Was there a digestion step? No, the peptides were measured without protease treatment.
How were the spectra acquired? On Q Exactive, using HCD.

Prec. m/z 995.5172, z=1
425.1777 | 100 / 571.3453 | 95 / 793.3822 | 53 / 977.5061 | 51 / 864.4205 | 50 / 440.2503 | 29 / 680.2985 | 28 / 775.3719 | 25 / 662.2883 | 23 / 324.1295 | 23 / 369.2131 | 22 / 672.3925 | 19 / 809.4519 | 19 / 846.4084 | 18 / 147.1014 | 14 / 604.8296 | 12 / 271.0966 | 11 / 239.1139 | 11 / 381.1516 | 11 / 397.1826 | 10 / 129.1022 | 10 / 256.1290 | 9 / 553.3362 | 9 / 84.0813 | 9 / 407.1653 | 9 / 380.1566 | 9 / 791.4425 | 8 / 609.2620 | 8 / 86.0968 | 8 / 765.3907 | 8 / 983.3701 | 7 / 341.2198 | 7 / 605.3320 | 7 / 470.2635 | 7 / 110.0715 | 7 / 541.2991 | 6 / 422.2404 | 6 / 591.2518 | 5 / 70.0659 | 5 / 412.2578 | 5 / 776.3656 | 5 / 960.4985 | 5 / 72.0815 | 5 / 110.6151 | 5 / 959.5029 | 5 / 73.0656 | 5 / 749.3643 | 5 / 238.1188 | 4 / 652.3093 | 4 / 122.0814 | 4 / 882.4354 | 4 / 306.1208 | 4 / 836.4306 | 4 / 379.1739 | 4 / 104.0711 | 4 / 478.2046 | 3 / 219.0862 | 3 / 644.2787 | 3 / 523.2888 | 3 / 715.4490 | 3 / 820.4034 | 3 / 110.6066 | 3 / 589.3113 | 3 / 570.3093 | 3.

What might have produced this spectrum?
#1 GEHTPSALAI (99%)

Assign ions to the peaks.
imm P at 70.0659; imm L/I at 86.0968; imm H at 110.0715; internal-PSA-H2O at 238.1188; internal-HT at 239.1139; internal-PSA at 256.1290; b3 at 324.1295; internal-PSAL at 369.2131; a4 at 397.1826; b4 at 425.1777; internal-PSALA at 440.2503; y6-H2O at 553.3362; y6 at 571.3453; b6-H2O at 591.2518; b6 at 609.2620; a7 at 652.3093; b7-H2O at 662.2883; y7 at 672.3925; b7 at 680.2985; a8 at 765.3907; b8-H2O at 775.3719; y8-H2O at 791.4425; b8 at 793.3822; y8 at 809.4519; a9 at 836.4306; b9-H2O at 846.4084; b9 at 864.4205; prec-H2O at 977.5061

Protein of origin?
Fructose-bisphosphate aldolase A (ALDOA, P04075), residues 155 to 164.